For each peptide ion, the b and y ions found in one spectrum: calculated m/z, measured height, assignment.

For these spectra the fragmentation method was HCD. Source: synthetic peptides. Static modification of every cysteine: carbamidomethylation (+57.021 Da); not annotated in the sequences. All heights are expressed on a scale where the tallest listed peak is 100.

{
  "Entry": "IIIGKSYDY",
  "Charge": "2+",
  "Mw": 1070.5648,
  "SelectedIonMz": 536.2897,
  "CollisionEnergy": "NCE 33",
  "data": [[182.081,11,"y1"],[227.175,46,"b2"],[297.108,9,"y2"],[423.206,2,"y7²⁺"],[460.171,1,"y3"],[547.203,2,"y4"],[675.298,15,"y5"],[732.320,50,"y6"],[845.404,100,"y7"],[890.498,3,"b8"],[958.488,10,"y8"]]
}

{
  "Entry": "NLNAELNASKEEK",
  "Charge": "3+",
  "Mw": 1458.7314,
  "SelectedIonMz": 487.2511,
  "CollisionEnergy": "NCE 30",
  "data": [[147.113,20,"y1"],[228.134,54,"b2"],[276.155,27,"y2"],[310.666,3,"y5²⁺"],[342.177,11,"b3"],[346.185,10,"y6²⁺"],[403.206,15,"y7²⁺"],[405.198,12,"y3"],[459.748,40,"y8²⁺"],[524.269,20,"y9²⁺"],[533.293,14,"y4"],[559.788,60,"y10²⁺"],[616.810,100,"y11²⁺"],[620.325,30,"y5"],[673.352,16,"y12²⁺"],[691.362,38,"y6"],[805.405,67,"y7"],[918.489,63,"y8"],[1047.532,37,"y9"],[1118.569,5,"y10"]]
}

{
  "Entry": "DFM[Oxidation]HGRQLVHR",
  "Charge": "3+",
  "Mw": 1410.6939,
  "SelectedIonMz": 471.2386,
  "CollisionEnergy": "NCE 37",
  "data": [[175.119,87,"y1"],[206.127,1,"y3²⁺"],[263.103,14,"b2"],[312.178,15,"y2"],[380.663,2,"b6²⁺"],[404.749,5,"y6²⁺"],[410.138,4,"b3"],[411.246,16,"y3"],[433.259,69,"y7²⁺"],[444.693,4,"b7²⁺"],[501.789,100,"y8²⁺"],[524.330,7,"y4"],[575.307,19,"y9²⁺"],[652.389,8,"y5"]]
}

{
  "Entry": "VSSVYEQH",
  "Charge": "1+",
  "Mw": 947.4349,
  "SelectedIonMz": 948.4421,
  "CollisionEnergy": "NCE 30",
  "data": [[156.077,100,"y1"],[187.108,8,"b2"],[274.140,23,"b3"],[284.135,57,"y2"],[373.208,20,"b4"],[413.178,55,"y3"],[536.271,17,"b5"],[576.241,88,"y4"],[665.314,17,"b6"],[675.310,16,"y5"],[762.342,21,"y6"],[793.373,9,"b7"],[849.374,10,"y7"]]
}

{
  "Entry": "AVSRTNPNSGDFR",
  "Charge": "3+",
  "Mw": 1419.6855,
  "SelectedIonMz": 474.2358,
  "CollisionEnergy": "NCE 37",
  "data": [[171.113,7,"b2"],[175.119,11,"y1"],[322.187,100,"y2"],[396.685,2,"y7²⁺"],[414.246,3,"b4"],[437.214,4,"y3"],[494.236,8,"y4"],[515.294,4,"b5"],[581.268,20,"y5"],[582.281,7,"y10²⁺"],[625.797,17,"y11²⁺"],[629.337,43,"b6"],[675.331,2,"y12²⁺"],[695.311,12,"y6"],[792.363,6,"y7"],[840.432,2,"b8"]]
}

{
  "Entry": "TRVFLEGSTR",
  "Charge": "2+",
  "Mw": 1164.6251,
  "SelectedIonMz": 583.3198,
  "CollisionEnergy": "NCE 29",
  "data": [[175.119,82,"y1"],[258.156,35,"b2"],[420.220,100,"y4"],[504.293,5,"b4"],[532.796,11,"y9²⁺"],[549.263,29,"y5"],[617.377,11,"b5"],[662.347,33,"y6"],[746.420,85,"b6"],[809.415,47,"y7"],[890.473,18,"b8"],[908.484,93,"y8"],[991.521,22,"b9"]]
}

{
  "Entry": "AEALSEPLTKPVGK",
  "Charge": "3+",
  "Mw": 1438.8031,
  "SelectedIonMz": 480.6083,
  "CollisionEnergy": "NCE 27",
  "data": [[147.113,1,"y1"],[201.087,67,"b2"],[204.134,5,"y2"],[272.124,22,"b3"],[385.208,2,"b4"],[400.255,11,"y4"],[420.271,66,"y8²⁺"],[484.792,5,"y9²⁺"],[528.308,50,"y10²⁺"],[584.850,37,"y11²⁺"],[620.369,100,"y12²⁺"],[629.398,9,"y6"],[684.890,6,"y13²⁺"],[742.482,4,"y7"],[839.535,55,"y8"],[968.578,3,"y9"],[1055.609,12,"y10"]]
}

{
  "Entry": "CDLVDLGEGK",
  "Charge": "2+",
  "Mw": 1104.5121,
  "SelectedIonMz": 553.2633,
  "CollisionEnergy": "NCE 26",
  "data": [[147.113,33,"y1"],[204.134,22,"y2"],[276.065,86,"b2"],[333.177,2,"y3"],[389.149,74,"b3"],[390.198,25,"y4"],[488.217,13,"b4"],[503.282,32,"y5"],[603.244,6,"b5"],[618.309,100,"y6"],[716.328,3,"b6"],[717.378,98,"y7"],[830.462,78,"y8"],[902.392,2,"b8"],[945.489,19,"y9"]]
}